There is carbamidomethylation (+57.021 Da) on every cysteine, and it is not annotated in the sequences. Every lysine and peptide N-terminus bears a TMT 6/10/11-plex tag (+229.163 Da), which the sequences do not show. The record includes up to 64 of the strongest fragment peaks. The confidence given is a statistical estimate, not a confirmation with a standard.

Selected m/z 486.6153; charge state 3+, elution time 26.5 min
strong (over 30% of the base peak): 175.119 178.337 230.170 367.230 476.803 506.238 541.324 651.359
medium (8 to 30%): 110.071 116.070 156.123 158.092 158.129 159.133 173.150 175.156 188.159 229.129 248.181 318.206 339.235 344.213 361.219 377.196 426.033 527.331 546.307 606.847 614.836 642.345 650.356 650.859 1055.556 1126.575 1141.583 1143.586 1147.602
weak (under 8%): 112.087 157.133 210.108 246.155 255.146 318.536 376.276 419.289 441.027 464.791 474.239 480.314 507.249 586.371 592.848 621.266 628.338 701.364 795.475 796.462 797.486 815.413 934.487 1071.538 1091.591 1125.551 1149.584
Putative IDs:
  HLKDEMAR	0.99
PTMs: only the fixed ones; Molecular formula: C57[13C]8H110N16[15N]2O17S; Precursor error: +1.0 ppm; Order not shown by the fragments: none
Peaks accounted for: 230.170 is tag ion, 175.119 is y1, 506.238 is y4, 541.324 is b5++, 476.803 is b4++, 367.230 is b1, 110.071 is immonium H, 158.092 is y1-NH3, 546.307 is y7++, 377.196 is y3, 606.847 is b6++, 339.235 is a1, 229.129 is y2-NH3, 480.314 is b2, 621.266 is y5, 246.155 is y2, 112.087 is immonium R-NH3, 586.371 is int(LKD), 419.289 is b3++

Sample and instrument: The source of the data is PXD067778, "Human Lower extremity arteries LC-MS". Sample organism: Homo sapiens. Lower extremity artery tissue from amputations; proteins digested and TMT6-labelled, pooled, analysed by LC-MS/MS on a TripleTOF 5600 with a 95 min gradient, two repeat injections. Sample conditions: material: lower extremity artery. Proteins were cut into peptides with trypsin. The mass spectrometer used was TripleTOF 5600, with HCD as the fragmentation method.